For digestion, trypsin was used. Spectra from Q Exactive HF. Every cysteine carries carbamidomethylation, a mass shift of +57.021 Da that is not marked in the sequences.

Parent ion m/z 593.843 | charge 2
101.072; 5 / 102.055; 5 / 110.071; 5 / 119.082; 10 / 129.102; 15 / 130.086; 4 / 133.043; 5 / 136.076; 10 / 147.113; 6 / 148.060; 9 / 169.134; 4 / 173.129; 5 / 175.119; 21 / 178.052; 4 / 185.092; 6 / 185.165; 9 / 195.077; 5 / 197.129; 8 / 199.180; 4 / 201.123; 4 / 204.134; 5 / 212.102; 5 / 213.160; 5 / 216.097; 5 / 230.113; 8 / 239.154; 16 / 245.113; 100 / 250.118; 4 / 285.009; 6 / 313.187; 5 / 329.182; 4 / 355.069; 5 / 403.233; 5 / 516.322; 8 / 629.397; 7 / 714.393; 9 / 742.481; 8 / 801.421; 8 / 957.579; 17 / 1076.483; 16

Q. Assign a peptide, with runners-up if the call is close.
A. TQSQLLIIDR (99%)

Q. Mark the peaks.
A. y1+ (175.119), y8+ (957.579), y4+ (516.322), b2+ (230.113), y6+ (742.481), y5+ (629.397), y3+ (403.233), b2-H2O+ (212.102), Imm-Q (101.072), int. SQL (329.182)

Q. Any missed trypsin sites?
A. No site was missed.